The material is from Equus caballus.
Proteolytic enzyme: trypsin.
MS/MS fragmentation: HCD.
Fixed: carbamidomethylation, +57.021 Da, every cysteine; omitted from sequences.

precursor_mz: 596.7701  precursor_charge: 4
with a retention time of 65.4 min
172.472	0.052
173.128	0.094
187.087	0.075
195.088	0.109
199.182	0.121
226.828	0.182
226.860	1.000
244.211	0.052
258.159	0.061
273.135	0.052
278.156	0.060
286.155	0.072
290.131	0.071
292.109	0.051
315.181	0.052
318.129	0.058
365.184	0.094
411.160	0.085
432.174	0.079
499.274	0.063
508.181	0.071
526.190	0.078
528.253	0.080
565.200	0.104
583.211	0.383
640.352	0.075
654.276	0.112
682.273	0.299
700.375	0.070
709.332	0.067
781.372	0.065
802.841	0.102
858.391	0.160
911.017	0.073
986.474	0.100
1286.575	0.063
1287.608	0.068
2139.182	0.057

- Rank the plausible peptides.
  HGTDDGVVWMNWKGSWYSMK
Chance of being right: 99%

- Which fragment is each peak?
  583.21 b6 | 682.27 b7 | 858.39 y7 | 195.09 b2 | 565.20 b6-18 | 986.47 y8 | 365.18 y3 | 411.16 b4 | 528.25 y4 | 526.19 b5 | 508.18 b5-18 | 709.33 y11^2 | 1286.58 y10 | 278.16 y2 | 292.11 b6^2

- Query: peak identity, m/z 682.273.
  Ion b7 is the peak at m/z 682.273: the first 7 residues (HGTDDGV), charge 1+.

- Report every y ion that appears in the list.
  y2, y3, y4, y7, y8, y10 and y11.

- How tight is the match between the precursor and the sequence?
  By calculation the m/z is 596.7701, which means an error of 0.0 ppm.

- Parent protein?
  Fibrinogen beta chain (FGB, F6PH38), residues 463 to 482.